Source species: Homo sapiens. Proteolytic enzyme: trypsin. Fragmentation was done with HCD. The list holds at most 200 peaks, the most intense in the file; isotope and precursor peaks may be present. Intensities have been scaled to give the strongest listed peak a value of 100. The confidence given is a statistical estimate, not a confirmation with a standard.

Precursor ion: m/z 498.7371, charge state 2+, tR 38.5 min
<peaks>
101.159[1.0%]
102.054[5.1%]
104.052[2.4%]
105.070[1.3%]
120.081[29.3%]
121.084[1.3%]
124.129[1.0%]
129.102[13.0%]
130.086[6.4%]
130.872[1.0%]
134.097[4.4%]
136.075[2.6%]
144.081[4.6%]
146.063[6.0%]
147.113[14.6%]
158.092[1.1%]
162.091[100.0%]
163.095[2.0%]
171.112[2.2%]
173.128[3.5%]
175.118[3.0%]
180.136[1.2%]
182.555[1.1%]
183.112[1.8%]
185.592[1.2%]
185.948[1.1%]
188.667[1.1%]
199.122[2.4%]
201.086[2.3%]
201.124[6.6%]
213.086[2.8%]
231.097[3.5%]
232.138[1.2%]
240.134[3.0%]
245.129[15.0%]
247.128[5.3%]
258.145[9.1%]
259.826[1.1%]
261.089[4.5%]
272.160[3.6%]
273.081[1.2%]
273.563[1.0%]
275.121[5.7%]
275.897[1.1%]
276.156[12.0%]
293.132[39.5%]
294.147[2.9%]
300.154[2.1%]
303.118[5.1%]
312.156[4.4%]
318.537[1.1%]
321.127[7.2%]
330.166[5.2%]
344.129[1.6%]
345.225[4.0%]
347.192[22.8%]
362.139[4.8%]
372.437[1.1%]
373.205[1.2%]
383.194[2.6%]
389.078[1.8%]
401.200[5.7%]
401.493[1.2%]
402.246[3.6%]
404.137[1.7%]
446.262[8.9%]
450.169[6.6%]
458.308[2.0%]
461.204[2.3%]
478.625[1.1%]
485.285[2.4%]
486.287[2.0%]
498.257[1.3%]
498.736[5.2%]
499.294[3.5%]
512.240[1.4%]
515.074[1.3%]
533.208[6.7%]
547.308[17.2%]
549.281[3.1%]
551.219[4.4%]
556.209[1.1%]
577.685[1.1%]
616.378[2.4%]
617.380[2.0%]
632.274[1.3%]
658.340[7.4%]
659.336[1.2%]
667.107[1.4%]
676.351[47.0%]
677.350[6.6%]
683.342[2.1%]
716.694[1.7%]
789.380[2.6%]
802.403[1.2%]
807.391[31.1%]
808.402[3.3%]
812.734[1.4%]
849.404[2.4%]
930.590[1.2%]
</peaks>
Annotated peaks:
| m/z | ion |
|---|---|
| 102.054 | Imm-E |
| 104.052 | Imm-M |
| 120.081 | Imm-F |
| 121.084 | Imm-F M+1 |
| 129.102 | y1-H2O |
| 130.086 | y1-NH3 |
| 147.113 | y1 |
| 162.091 | a1 |
| 163.095 | a1 M+1 |
| 171.112 | internal-VA |
| 173.128 | internal-TV-CO |
| 183.112 | internal-TV-H2O |
| 201.086 | internal-AE |
| 201.124 | internal-TV |
| 213.086 | internal-ET-H2O |
| 231.097 | internal-ET |
| 258.145 | y2-H2O |
| 261.089 | internal-ME |
| 272.160 | internal-TVA |
| 276.156 | y2 |
| 293.132 | a2 |
| 300.154 | internal-VAE |
| 303.118 | b2-H2O |
| 321.127 | b2 |
| 330.166 | y3-NH3 |
| 344.129 | internal-MET-H2O |
| 347.192 | y3 |
| 362.139 | internal-MET |
| 401.200 | internal-ETVA |
| 446.262 | y4 |
| 450.169 | b3 |
| 461.204 | internal-METV |
| 498.736 | p++ |
| 533.208 | b4-H2O |
| 547.308 | y5 |
| 551.219 | b4 |
| 632.274 | b5-H2O |
| 658.340 | y6-H2O |
| 676.351 | y6 |
| 677.350 | y6 M+1 |
| 789.380 | y7-H2O |
| 807.391 | y7 |
| 808.402 | y7 M+1 |
Top candidate: [Acetyl]-FMETVAEK, probability 99%
PTMs: acetylation on the N-terminus; Monoisotopic mass: 995.4634 Da; Intensity explained: 78%; Bonds covered: 7 of 7; From protein: Clusterin (CLU, P10909); Order not fixed by the main ion series: none